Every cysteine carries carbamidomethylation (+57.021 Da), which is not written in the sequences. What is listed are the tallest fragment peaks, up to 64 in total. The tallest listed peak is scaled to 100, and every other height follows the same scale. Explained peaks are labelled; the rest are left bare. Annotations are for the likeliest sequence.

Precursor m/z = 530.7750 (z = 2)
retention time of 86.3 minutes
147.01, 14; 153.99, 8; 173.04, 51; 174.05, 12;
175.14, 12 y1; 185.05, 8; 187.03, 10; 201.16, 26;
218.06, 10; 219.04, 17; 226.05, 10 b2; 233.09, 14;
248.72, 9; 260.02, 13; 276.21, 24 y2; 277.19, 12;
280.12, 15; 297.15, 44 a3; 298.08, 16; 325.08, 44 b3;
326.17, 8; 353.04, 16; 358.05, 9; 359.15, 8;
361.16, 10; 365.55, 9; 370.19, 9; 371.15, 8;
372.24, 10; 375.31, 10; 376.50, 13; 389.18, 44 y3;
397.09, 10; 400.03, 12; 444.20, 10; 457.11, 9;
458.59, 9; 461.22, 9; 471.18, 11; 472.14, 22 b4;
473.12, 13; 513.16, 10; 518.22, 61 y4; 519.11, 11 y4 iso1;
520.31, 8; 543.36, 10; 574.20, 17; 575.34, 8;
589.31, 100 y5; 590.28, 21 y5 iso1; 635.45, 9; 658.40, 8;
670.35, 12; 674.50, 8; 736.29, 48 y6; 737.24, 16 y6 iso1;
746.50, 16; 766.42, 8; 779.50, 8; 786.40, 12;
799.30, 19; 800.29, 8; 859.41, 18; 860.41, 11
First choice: [Gln->pyro-Glu]-QNVFAEITR (near certain, 99%)
Modified residues: cyclisation to pyroglutamate on the N-terminus; Elemental formula: C47H73N13O15; Calculated monoisotopic mass: 1059.5349 Da; Matched intensity: 43%; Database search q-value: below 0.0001; Source protein: 4Fe-4S binding domain protein (HMPREF0389_01130, D6GSP3); Order not fixed by the main ion series: Q1-N2

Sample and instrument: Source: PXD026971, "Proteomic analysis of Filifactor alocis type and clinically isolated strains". Material from Filifactor alocis was analysed. Sample conditions: material: cells; medium: fastidious anaerobe agar; time: 3 days; extract: tryptic digest (PreOmics iST). Enzyme: trypsin. Spectra from Orbitrap Fusion, fragmentation method HCD. Fragment m/z values are accurate only to about 0.5.